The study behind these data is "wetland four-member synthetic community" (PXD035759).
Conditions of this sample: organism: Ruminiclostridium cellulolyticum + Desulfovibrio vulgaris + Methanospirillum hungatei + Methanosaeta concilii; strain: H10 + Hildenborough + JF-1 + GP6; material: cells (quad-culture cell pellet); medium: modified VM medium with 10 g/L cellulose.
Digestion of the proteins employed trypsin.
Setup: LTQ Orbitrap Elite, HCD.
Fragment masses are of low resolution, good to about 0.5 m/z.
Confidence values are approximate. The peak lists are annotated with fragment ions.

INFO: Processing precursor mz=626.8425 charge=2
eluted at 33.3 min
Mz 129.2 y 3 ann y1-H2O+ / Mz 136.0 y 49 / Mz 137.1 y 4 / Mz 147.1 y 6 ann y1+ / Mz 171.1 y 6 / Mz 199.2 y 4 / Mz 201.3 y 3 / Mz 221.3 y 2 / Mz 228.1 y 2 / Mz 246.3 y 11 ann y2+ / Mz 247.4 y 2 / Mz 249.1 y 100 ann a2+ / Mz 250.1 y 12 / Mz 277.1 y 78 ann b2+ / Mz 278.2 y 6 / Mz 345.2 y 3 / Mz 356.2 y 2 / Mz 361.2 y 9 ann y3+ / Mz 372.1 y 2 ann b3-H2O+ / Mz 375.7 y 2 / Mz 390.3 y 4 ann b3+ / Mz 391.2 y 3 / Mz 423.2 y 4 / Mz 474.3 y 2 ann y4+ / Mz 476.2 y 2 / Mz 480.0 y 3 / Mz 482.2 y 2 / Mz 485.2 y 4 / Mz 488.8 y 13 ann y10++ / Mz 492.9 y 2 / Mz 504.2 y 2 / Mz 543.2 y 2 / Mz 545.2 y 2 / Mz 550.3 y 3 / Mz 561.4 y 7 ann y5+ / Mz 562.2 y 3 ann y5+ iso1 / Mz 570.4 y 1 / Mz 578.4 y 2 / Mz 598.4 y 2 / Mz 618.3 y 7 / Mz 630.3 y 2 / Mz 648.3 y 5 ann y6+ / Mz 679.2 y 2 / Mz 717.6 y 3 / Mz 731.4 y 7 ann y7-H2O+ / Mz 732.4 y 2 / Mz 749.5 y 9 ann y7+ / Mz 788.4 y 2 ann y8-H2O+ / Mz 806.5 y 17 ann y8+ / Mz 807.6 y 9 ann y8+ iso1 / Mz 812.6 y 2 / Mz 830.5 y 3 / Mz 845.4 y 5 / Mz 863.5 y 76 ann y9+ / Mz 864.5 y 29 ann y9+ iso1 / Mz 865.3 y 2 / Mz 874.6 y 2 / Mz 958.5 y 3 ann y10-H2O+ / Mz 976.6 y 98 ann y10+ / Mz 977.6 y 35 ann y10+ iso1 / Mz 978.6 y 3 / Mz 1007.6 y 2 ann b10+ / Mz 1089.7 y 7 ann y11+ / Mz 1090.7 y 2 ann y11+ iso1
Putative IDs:
1. YLLGGTSSIDVK, 0.99
Modified residues: none | Chemical formula: C56H93N13O19 | Calculated monoisotopic mass: 1251.6711 Da | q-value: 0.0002 | Observed mass: 1251.670 Da